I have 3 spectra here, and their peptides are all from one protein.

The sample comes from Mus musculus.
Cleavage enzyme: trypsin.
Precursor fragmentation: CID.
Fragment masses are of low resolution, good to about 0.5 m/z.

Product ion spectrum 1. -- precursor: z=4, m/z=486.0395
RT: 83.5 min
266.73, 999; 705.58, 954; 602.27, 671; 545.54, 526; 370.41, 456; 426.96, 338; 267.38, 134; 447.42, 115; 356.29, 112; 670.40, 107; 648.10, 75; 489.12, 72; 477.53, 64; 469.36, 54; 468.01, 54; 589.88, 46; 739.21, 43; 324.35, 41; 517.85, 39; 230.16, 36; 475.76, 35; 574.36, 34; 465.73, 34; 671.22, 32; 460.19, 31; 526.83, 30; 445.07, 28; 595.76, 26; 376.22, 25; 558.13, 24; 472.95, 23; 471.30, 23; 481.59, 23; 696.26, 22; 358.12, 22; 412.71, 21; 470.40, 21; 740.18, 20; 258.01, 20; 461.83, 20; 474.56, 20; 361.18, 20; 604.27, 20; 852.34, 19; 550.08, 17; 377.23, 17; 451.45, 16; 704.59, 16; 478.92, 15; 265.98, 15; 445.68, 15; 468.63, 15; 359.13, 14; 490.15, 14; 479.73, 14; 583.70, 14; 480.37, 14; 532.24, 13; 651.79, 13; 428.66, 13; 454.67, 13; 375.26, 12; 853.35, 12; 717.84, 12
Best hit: [TMT6plex]-QMLHILSLEDK[TMT6plex]R (confidence 99%)
Interpreted peaks:
266.73 y2++
358.12 b1+
370.41 b4++
426.96 b5++
447.42 y9+++
489.12 b2+
490.15 b2+ M+1
526.83 b7++
545.54 y7++
602.27 b3+
670.40 y9++
705.58 b10++
739.21 b4+
740.18 b4+ M+1

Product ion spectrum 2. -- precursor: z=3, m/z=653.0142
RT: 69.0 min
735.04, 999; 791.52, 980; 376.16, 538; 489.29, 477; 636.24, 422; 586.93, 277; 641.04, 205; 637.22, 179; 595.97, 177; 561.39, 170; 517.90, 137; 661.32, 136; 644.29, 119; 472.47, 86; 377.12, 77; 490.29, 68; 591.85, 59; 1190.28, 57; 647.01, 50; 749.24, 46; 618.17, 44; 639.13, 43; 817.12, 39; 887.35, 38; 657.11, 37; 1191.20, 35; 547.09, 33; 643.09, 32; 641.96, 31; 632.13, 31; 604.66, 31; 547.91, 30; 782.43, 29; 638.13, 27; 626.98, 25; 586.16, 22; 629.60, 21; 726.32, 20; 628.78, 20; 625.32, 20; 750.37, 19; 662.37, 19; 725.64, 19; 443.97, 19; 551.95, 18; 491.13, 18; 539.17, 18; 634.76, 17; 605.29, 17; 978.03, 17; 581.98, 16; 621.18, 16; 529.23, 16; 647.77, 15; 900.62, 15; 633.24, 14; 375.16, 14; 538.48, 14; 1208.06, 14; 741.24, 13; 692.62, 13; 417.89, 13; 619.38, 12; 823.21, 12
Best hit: [TMT6plex]-GELQC[Carbamidomethyl]C[Carbamidomethyl]GSSLFLK[TMT6plex] (confidence 99%)
Interpreted peaks:
376.16 y1+
377.12 y1+ M+1
489.29 y2+ or b6++
517.90 b7++
561.39 b8++
595.97 b9-H2O++ or b9-NH3++
604.66 b9++
618.17 y3-H2O+
636.24 y3+
637.22 y3+ M+1
639.13 b4-H2O+
647.01 p-H2O+++
657.11 b4+
661.32 b10++
735.04 b11++
749.24 y4+
750.37 y4+ M+1
791.52 b12++
817.12 b5+
1190.28 b9-H2O+
1191.20 b9-H2O+ M+1

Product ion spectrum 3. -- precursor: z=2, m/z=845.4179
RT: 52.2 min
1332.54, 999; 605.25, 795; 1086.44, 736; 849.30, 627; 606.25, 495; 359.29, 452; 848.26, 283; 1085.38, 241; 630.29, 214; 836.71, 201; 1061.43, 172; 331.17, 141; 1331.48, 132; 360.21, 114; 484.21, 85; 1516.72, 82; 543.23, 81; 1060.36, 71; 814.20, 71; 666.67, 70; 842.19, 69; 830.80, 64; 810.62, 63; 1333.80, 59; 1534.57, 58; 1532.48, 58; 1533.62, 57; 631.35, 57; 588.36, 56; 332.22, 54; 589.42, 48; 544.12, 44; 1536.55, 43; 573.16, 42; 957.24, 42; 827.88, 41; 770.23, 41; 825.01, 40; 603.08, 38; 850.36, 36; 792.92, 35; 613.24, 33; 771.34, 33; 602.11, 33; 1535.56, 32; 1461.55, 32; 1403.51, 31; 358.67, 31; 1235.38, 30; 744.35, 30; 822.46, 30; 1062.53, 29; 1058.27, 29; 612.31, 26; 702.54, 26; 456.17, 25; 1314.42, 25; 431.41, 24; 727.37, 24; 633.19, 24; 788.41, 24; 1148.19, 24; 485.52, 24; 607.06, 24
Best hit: [TMT6plex]-EPSSPDGGEPGYIR (confidence 99%)
Interpreted peaks:
331.17 a1+
359.29 b1+
360.21 b1+ M+1
456.17 b2+
543.23 b3+
605.25 y5+
612.31 b4-H2O+
613.24 b4-NH3+
630.29 b4+
631.35 b4+ M+1
727.37 b5+
842.19 b6+
848.26 y8+
1060.36 y10+
1085.38 b9+
1314.42 y13-NH3+
1331.48 y13+

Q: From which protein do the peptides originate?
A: Phospholipid-transporting ATPase ABCA3 (Abca3, Q8R420).